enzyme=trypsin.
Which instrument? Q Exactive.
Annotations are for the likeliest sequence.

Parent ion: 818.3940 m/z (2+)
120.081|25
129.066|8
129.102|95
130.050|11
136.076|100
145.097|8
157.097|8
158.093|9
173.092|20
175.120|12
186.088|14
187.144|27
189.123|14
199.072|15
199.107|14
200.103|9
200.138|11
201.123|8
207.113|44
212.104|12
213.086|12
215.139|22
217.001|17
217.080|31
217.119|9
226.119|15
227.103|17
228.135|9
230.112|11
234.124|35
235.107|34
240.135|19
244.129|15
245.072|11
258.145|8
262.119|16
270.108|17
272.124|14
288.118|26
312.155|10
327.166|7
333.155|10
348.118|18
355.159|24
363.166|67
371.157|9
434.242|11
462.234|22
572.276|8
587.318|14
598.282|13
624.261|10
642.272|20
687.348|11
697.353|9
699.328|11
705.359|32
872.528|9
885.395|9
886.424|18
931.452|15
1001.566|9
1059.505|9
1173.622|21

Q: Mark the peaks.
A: 189.123 y2 +LG, 235.107 b2 +YA, 363.166 b3 +Q, 462.234 b4 +V, 705.359 b6 +KD, 931.452 b8 +PE, 1059.505 b9 +Q, 687.348 b6-H2O, 207.113 a2, 434.242 a4, 270.108 int(TAD-H2O), 288.118 int(TAD), 355.159 int(PEQ), 642.272 int(PEQTAD), 136.076 imm. Y

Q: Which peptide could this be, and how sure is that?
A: YAQVKDPEQTADTLG, 99%

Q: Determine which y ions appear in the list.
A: y2.

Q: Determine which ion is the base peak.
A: The signal at m/z 136.076 is annotated imm. Y: the immonium ion of tyrosine.